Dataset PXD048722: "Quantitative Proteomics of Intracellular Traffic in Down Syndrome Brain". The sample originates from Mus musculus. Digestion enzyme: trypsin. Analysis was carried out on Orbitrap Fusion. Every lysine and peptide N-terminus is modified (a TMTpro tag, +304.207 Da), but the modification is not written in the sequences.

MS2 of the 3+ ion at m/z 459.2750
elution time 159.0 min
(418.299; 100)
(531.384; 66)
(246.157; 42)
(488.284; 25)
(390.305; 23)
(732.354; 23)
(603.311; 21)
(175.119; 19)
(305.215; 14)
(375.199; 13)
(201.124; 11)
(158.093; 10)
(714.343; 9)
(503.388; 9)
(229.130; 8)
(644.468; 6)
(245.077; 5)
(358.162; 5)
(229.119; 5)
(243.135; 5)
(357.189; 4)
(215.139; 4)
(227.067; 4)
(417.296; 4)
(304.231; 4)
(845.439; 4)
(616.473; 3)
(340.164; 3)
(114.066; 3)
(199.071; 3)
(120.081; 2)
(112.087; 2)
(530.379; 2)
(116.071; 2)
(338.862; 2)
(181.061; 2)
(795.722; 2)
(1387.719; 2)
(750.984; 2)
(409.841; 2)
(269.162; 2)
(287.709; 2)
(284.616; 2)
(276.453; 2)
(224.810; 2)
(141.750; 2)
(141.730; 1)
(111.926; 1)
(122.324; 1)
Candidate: LLIEDLEAR [confident]
Elemental formula: C55[13C]7H107N13[15N]2O19; Monoisotopic mass: 1374.8043 Da; Precursor mass error: -0.8 ppm; Share of listed intensity explained: 90%; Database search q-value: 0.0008; Order taken from the database: none
Annotation:
| m/z | ion |
|---|---|
| 175.119 | y1 +R |
| 246.157 | y2 +A |
| 375.199 | y3 +E |
| 488.284 | y4 +L |
| 603.311 | y5 +D |
| 732.354 | y6 +E |
| 845.439 | y7 +I |
| 418.299 | b1 +L |
| 531.384 | b2 +L |
| 644.468 | b3 +I |
| 158.093 | y1-NH3 |
| 229.130 | y2-NH3 |
| 357.189 | y3-H2O |
| 714.343 | y6-H2O |
| 390.305 | a1 |
| 503.388 | a2 |
| 616.473 | a3 |
| 201.124 | int. DL-CO |
| 215.139 | int. IE-CO |
| 227.067 | int. ED-H2O |
| 229.119 | int. DL |
| 243.135 | int. IE |
| 245.077 | int. ED |
| 358.162 | int. IED |
| 112.087 | Imm-R-NH3 |
| 305.215 | intact tag |